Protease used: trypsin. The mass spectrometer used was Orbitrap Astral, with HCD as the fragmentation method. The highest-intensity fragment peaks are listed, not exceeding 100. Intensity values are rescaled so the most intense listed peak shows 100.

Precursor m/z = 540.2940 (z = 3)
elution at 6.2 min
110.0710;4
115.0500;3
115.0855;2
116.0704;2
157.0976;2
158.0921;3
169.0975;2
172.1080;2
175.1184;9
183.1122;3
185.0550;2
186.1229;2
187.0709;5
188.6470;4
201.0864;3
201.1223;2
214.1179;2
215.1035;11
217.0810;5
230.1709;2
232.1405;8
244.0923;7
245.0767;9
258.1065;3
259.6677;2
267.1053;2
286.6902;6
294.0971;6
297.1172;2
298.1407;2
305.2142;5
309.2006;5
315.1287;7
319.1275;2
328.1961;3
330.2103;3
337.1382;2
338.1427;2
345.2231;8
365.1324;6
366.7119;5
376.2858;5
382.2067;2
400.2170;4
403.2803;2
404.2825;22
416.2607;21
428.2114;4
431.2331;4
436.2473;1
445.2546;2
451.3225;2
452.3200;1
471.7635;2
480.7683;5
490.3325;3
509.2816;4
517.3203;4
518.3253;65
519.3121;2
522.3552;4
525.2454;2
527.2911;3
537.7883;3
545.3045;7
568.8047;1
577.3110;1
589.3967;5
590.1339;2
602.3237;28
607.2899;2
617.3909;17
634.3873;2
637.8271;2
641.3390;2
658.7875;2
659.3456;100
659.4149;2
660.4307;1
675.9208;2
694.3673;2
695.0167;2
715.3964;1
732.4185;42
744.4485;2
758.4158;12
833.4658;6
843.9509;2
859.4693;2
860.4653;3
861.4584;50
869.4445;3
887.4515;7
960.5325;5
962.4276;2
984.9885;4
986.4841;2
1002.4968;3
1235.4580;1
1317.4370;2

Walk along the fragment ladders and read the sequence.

Converting the precursor at m/z 540.2940 (3+) to neutral mass gives 1617.860 Da.

y series, reading in from the C-terminus, initial value water plus a proton (19.018):
y1 175.1184: +156.1006 = R
y2 232.1405: +57.0221 = G
y3 345.2231: +113.0826 = L/I
y4 416.2607: +71.0376 = A
y5 545.3045: +129.0438 = E
y6 602.3237: +57.0192 = G
y7 659.3456: +57.0219 = G
y8 758.4158: +99.0702 = V
y9 887.4515: +129.0357 = E
y10 1002.4968: +115.0453 = D
Step from the last y ion to MH+: 616.37 = a gap (residues unknown)

For the b series, read from the N-terminus and start from a proton (1.007):
b1 404.2825: +403.2752 = V with the terminal +304.21
b2 518.3253: +114.0428 = N
b3 617.3909: +99.0656 = V
b4 732.4185: +115.0276 = D
b5 861.4584: +129.0399 = E
b6 960.5325: +99.0741 = V

Matched peptide: [+304.2071]-VNVDEVGGEALGR. Calculated mass: 1617.865 Da. The mass differences alone cannot distinguish L from I.

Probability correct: 99%
Marked peaks: 175.12 y1, 232.14 y2, 345.22 y3, 416.26 y4, 545.30 y5, 602.32 y6, 659.35 y7, 758.42 y8, 887.45 y9, 1002.50 y10, 404.28 b1, 518.33 b2, 617.39 b3, 732.42 b4, 861.46 b5, 960.53 b6, 158.09 y1-17, 328.20 y3-17, 527.29 y5-18, 641.34 y7-18, 869.44 y9-18, 715.40 b4-17, 376.29 a1, 490.33 a2, 589.40 a3, 833.47 a5, 115.05 internal-GG, 157.10 internal-VG, 186.12 internal-NV-28, 187.07 internal-GE, 201.09 internal-EA, 214.12 internal-NV, 215.10 internal-VD, 217.08 internal-DE-28, 244.09 internal-GGE, 245.08 internal-DE, 258.11 internal-GEA, 315.13 internal-GGEA, 305.21 tag ion